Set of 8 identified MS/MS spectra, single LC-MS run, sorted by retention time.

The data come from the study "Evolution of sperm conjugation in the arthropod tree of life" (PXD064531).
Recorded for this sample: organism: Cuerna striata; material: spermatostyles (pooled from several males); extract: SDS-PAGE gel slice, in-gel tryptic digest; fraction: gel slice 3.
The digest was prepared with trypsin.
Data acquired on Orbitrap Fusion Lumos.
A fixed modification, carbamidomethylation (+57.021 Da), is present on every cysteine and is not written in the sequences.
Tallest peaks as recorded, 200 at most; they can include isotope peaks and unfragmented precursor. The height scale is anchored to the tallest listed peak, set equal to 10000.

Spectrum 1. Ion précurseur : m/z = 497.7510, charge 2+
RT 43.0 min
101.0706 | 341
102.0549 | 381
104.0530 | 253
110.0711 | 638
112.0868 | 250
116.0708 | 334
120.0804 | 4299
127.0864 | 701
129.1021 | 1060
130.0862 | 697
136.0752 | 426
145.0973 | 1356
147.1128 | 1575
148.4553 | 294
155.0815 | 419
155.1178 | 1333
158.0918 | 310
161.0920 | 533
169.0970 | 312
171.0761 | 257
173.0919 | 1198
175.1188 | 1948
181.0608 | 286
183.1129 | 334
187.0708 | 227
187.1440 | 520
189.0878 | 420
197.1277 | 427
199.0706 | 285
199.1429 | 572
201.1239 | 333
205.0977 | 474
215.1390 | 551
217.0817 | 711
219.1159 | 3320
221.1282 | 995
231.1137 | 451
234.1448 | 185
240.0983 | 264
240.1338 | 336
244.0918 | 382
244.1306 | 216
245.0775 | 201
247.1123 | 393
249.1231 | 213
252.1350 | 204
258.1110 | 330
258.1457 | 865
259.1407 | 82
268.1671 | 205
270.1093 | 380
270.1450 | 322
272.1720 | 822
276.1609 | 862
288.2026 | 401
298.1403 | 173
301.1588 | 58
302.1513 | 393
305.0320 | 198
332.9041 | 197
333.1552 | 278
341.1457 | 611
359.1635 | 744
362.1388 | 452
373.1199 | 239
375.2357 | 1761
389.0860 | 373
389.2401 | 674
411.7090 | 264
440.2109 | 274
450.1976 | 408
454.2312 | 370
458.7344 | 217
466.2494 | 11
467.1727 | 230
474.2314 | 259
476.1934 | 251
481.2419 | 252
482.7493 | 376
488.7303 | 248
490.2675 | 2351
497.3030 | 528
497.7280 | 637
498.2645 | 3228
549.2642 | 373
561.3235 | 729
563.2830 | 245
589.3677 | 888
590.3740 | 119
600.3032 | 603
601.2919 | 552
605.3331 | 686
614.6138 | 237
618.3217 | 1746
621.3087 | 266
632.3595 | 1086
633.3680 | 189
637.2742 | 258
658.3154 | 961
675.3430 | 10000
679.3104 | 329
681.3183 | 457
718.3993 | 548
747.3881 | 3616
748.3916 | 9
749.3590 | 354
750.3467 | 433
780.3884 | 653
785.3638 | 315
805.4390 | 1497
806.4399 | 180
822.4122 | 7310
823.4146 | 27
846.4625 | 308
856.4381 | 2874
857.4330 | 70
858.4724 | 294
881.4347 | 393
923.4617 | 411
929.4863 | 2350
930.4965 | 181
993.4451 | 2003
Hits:
- ATFGQDVTR - very strong
From protein: DM10 domain-containing protein (g.26667, A0A1B6FBE1)
Peak annotations:
- imm Q, 101.07
- imm R-17, 112.09
- imm F, 120.08
- a2, 145.10
- b2-18, 155.08
- y1-17, 158.09
- b2, 173.09
- y1, 175.12
- int(VT-18), 183.11
- int(VT), 201.12
- int(FG), 205.10
- int(TF-28), 221.13
- int(TF-18), 231.11
- int(QD), 244.09
- int(TF), 249.12
- y2-17, 259.14
- b3-18, 302.15
- int(FGQ), 333.16
- y3, 375.24
- y7^2+, 411.71
- y4, 490.27
- y5-17, 601.29
- y5, 618.32
- y6-17, 658.32
- y6, 675.34
- y7, 822.41
- y7 isotope, 823.41
- y8, 923.46

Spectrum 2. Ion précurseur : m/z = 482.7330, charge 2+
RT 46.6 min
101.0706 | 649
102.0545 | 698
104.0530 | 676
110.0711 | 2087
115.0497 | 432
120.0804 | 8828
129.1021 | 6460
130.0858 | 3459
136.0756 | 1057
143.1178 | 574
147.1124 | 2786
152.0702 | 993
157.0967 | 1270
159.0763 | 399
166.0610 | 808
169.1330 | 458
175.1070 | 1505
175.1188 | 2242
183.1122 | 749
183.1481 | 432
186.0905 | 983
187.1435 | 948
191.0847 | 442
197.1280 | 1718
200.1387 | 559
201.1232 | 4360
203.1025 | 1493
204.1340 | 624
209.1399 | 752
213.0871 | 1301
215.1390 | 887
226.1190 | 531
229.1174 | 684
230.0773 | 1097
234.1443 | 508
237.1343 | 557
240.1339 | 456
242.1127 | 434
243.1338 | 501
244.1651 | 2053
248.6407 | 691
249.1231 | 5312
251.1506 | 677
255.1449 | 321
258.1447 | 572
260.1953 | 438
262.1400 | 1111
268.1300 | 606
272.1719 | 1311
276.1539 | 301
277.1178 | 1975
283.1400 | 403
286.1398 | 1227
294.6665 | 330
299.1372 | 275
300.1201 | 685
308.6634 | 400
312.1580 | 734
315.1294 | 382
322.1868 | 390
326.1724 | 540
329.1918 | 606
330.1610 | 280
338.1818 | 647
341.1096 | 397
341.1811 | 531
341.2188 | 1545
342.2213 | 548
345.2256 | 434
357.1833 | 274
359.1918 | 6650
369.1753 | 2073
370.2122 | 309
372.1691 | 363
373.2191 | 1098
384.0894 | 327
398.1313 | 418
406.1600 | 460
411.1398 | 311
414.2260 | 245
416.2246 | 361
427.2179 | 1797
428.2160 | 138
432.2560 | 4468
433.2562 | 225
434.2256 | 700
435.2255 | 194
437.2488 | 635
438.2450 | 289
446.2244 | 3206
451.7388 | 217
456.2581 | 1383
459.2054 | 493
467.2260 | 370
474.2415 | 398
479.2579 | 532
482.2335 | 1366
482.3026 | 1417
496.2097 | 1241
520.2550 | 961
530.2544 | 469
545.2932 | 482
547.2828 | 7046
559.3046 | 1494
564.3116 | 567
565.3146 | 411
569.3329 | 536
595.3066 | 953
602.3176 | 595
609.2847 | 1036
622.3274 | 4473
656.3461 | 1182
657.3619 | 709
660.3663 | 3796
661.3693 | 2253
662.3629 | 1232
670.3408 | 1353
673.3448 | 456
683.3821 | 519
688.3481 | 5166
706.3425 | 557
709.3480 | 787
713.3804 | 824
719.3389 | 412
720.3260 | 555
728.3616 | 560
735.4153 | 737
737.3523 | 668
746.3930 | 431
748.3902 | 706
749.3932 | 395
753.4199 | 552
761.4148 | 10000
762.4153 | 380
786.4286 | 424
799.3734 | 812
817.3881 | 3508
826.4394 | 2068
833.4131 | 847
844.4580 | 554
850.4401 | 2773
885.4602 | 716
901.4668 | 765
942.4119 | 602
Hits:
- FEELSPDK - very strong
From protein: T-complex protein 1 subunit epsilon (g.34502, A0A1B6GHV6)
Peak annotations:
- imm E, 102.05
- imm F, 120.08
- y1-18, 129.10
- y1-17, 130.09
- y1, 147.11
- a2, 249.12
- y2, 262.14
- b2, 277.12
- int(SPD), 300.12
- y3-18, 341.18
- y3, 359.19
- b3, 406.16
- int(ELSP), 427.22
- y4-18, 428.22
- y4, 446.22
- int(EELS), 459.21
- y5, 559.30
- y6-18, 670.34
- y6, 688.35
- y7-18, 799.37
- y7, 817.39

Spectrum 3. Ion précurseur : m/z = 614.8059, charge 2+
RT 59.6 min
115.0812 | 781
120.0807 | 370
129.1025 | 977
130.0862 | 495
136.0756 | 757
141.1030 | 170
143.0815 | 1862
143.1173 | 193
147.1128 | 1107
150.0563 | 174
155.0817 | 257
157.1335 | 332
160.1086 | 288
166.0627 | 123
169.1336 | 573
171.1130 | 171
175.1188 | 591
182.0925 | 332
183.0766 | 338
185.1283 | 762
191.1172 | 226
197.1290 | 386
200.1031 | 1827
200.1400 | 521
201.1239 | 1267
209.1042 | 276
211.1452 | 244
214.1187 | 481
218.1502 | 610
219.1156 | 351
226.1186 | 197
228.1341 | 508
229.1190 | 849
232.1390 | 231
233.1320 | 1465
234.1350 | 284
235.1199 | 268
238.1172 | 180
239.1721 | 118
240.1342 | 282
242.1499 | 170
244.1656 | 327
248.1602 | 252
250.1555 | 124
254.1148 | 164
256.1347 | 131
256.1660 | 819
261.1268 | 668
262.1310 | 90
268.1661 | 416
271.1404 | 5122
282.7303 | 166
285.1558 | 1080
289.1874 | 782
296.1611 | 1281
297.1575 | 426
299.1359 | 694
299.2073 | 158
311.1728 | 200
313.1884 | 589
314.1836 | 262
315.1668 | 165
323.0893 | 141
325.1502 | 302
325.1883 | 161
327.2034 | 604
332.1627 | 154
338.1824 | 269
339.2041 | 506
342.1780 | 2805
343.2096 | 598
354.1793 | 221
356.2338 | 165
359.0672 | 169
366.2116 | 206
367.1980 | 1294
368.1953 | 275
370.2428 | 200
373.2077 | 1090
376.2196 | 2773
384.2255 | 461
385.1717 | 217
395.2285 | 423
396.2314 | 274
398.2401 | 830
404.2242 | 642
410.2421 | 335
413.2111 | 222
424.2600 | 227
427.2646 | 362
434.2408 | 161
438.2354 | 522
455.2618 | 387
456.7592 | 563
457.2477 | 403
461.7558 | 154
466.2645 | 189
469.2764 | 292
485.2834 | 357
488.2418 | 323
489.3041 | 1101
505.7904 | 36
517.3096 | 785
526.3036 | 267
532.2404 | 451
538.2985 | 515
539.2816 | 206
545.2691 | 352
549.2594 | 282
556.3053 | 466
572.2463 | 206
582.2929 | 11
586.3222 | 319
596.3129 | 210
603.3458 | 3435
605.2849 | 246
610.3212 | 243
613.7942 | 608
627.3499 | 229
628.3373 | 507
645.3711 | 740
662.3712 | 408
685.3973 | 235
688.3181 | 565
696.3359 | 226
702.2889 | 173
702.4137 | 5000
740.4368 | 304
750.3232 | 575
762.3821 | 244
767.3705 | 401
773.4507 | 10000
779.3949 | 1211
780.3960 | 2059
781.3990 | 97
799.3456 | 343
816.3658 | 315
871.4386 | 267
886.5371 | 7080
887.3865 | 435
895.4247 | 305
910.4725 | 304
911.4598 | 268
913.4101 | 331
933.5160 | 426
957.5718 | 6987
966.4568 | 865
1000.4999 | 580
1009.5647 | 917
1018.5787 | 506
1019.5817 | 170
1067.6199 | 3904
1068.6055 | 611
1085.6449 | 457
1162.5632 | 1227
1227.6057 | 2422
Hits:
- DIIAQAEDPEK - strong
From protein: EF-hand domain-containing protein (g.19335, A0A1B6FKE9)
Peak annotations:
- y1-18, 129.10
- y1-17, 130.09
- y1, 147.11
- a2, 201.12
- b2, 229.12
- y3, 373.21
- b4-18, 395.23
- y4, 488.24
- y6, 688.32
- y7-17, 799.35
- y7, 816.37
- y9, 1000.50
Likely also present: AAQALAVNISAAK, 2+, precursor 614.36. Ions: b2 143.08, y2 218.15, b3 271.14, y3 289.19, b4 342.18, y4 376.22, b5 455.26, y5 489.30, b6 526.30, y6 603.35, y7 702.41, y8 773.45, y9 886.54, y10 957.57

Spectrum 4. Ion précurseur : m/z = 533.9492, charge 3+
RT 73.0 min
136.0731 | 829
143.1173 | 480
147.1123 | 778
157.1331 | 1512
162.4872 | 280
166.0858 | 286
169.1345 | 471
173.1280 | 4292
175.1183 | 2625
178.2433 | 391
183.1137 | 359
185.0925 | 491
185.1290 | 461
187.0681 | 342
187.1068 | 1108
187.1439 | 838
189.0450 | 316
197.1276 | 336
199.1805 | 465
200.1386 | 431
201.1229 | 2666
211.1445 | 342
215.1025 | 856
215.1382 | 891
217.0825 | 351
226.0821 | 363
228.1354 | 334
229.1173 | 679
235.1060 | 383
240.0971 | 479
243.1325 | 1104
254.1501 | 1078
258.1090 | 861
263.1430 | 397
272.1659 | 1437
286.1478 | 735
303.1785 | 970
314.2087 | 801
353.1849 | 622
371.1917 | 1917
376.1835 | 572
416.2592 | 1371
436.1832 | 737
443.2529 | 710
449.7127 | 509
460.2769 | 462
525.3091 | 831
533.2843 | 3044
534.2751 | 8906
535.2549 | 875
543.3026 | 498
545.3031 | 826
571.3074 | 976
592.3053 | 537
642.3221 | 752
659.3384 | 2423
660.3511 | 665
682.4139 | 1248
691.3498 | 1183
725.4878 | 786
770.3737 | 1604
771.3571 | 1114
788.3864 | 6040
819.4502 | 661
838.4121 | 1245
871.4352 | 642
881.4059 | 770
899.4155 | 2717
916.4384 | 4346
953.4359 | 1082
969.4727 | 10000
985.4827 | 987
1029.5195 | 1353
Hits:
- TVLEQIQENELQR - very strong
Peak annotations:
- a2, 173.13
- y1, 175.12
- b2-18, 183.11
- b2, 201.12
- int(LE-28), 215.14
- int(EQ-18), 240.10
- int(LE), 243.13
- int(EQ), 258.11
- y2-17, 286.15
- y2, 303.18
- b3, 314.21
- int(LEQ), 371.19
- y3, 416.26
- b4, 443.25
- y7-18^2+, 449.71
- y4, 545.30
- b5, 571.31
- y5-17, 642.32
- y5, 659.34
- y11-18^2+, 691.35
- y6-18, 770.37
- y6-17, 771.36
- y6, 788.39
- y7-17, 899.42
- y7, 916.44
- y8, 1029.52

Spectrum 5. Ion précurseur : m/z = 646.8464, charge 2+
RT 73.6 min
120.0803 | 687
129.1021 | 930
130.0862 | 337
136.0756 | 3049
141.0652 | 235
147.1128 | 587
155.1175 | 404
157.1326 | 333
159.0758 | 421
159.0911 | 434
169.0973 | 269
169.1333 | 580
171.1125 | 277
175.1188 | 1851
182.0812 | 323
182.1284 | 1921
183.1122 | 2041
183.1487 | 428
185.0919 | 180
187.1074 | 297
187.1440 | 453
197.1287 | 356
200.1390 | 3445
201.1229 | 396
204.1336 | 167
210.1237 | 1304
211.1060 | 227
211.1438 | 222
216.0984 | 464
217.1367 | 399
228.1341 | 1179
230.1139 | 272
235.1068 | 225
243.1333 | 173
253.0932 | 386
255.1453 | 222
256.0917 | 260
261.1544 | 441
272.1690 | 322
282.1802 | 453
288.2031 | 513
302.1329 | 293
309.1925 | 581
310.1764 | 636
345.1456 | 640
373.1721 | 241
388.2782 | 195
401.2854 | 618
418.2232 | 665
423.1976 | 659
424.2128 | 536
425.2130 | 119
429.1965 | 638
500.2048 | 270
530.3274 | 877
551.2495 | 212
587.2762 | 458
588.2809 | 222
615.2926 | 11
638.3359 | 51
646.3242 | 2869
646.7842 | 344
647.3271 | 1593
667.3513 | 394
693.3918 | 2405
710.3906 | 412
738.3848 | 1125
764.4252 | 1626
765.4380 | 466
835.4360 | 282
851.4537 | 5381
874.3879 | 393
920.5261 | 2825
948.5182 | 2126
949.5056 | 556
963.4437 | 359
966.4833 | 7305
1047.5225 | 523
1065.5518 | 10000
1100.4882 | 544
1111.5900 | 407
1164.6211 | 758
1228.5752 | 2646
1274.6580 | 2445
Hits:
- QVVDSAYEIIR - very strong
Peak annotations:
- imm Y, 136.08
- int(SA-18), 141.07
- int(SA), 159.08
- y1, 175.12
- a2, 200.14
- b2-18, 210.12
- b2-17, 211.11
- b2, 228.13
- int(AY), 235.11
- int(EI), 243.13
- y2, 288.20
- int(VDS), 302.13
- b3-18, 309.19
- b3-17, 310.18
- int(VDSA), 373.17
- y3, 401.29
- b4-18, 424.21
- b4-18 isotope, 425.21
- y4, 530.33
- p-17^2+, 638.34
- y5, 693.39
- y6, 764.43
- y7, 851.45
- b8-18, 874.39
- y8, 966.48
- y9, 1065.55
- y10, 1164.62

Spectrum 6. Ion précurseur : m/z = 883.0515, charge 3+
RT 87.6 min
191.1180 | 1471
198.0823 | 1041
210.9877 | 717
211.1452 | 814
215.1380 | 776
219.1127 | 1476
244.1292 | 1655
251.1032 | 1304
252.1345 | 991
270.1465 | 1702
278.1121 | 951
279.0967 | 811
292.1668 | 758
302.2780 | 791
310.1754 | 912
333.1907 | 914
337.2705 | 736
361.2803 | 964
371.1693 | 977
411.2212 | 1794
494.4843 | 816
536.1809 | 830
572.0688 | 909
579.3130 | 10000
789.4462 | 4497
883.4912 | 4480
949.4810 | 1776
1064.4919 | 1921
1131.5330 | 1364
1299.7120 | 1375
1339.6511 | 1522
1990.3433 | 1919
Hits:
- AFIEEQM[Oxidation]YDYNYDCPLPATYK - strong
From protein: Malic enzyme (g.35329, A0A1B6FNU9)
Peak annotations:
- a2, 191.12
- int(PL), 211.15
- b2, 219.11
- int(YD-28), 251.10
- int(PAT-18), 252.13
- int(PAT), 270.15
- int(YN), 278.11
- int(YD), 279.10
- y2-18, 292.17
- y2, 310.18
- y3, 411.22
- int(YDCP), 536.18
- y5, 579.31
- y7, 789.45
- y8, 949.48
- y9, 1064.49

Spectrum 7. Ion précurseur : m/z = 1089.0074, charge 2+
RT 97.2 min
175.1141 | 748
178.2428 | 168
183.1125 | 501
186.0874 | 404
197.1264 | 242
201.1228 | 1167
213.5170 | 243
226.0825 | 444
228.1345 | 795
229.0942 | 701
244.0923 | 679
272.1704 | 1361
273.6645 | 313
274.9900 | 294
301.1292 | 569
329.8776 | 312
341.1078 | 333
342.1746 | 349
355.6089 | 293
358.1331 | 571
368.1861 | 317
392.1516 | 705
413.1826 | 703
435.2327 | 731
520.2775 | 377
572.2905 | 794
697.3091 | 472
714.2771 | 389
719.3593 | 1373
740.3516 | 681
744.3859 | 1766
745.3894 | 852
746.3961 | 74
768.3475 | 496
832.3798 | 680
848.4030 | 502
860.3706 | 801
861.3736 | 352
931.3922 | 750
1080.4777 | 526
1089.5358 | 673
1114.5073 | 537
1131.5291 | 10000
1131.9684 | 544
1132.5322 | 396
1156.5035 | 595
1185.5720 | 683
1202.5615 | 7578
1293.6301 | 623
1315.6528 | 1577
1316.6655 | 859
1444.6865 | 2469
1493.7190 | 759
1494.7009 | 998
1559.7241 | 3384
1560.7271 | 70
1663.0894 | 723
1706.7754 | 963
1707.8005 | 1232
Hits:
- INNEFDEIAPWEFHYPR - very strong
Peak annotations:
- int(NE-18), 226.08
- b2, 228.13
- int(NN), 229.09
- int(NE), 244.09
- y2, 272.17
- int(HY), 301.13
- b3, 342.17
- int(NNE), 358.13
- int(PWE), 413.18
- y3, 435.23
- y4, 572.29
- int(PWEFH), 697.31
- y5, 719.36
- y6, 848.40
- int(PWEFHY), 860.37
- int(PWEFHY) isotope, 861.37
- p-17^2+, 1080.48
- y8-17, 1114.51
- y8, 1131.53
- y8 isotope, 1132.53
- y9, 1202.56
- y10, 1315.65
- y10 isotope, 1316.67
- y11, 1444.69
- y12, 1559.72
- y12 isotope, 1560.73
- y13, 1706.78

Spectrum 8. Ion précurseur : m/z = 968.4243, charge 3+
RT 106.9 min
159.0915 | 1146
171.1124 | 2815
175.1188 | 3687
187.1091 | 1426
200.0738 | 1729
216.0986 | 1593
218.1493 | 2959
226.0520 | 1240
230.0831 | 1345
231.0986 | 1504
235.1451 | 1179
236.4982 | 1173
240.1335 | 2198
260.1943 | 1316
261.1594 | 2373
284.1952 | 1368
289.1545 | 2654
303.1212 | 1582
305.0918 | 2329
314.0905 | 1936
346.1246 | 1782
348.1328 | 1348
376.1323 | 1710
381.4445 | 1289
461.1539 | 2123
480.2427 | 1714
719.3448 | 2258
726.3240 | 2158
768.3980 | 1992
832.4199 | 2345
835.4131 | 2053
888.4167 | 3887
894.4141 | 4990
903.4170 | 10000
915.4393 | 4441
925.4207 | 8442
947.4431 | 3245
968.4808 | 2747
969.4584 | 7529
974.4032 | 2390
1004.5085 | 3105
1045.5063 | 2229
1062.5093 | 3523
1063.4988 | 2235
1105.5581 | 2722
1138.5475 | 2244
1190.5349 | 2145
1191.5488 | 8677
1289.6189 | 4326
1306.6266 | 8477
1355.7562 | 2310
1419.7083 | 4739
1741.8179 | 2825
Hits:
- CSGAMADVYVDACDVVQFGSHCLSVR - strong
From protein: Persulfide dioxygenase ETHE1, mitochondrial (g.29162, A0A1B6FJV1)
Peak annotations:
- y1, 175.12
- int(SGA), 216.10
- b3, 305.09
- a4, 348.13
- b4, 376.13
- y8, 915.44
- y16^2+, 925.42
- y9-17, 1045.51
- y9, 1062.51
- y21-17^2+, 1190.53
- y11, 1289.62